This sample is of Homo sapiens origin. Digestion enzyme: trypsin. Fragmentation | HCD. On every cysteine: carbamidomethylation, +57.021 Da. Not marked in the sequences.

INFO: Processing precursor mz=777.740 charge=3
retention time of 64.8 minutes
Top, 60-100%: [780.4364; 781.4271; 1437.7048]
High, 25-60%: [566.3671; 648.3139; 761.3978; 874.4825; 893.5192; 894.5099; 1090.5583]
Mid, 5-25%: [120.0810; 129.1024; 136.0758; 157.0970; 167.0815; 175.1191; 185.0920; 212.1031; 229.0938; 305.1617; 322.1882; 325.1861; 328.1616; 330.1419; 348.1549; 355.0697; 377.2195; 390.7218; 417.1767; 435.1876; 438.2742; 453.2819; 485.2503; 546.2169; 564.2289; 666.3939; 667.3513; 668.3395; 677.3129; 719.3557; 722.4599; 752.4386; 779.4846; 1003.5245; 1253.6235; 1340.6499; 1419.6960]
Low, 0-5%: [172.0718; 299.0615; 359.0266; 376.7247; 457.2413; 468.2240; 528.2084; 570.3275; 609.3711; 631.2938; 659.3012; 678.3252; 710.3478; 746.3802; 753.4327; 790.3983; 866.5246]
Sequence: NGGVKPN[+0.9840]IIPSYSELIYYFR
Match probability: 0.65
Alternatives: NGGVKPNIIPSYSELIYYFR selected as M+1 (prob. 0.35)
Source protein: Xaa-Arg dipeptidase (PM20D2, Q8IYS1); Measured neutral mass: 2330.198 Da
Labelled peaks (first sequence):
immonium F	120.0810
GV-CO internal	129.1024
immonium Y	136.0758
GV internal	157.0970
PS-H2O internal	167.0815
b2	172.0718
y1	175.1191
PS internal	185.0920
b3	229.0938
y2-NH3	305.1617
y2	322.1882
b4	328.1616
PSY internal	348.1549
PSYS internal	435.1876
y3-NH3	468.2240
y3	485.2503
PSYSE internal	564.2289
y4-NH3	631.2938
y4	648.3139
b7	668.3395
PSYSEL internal	677.3129
y11-H2O²⁺	710.3478
y11²⁺	719.3557
y5	761.3978
b8	781.4271
y6	874.4825
b9	894.5099
y7	1003.5245
y8	1090.5583
y9	1253.6235
y10	1340.6499
y11-H2O	1419.6960
y11	1437.7048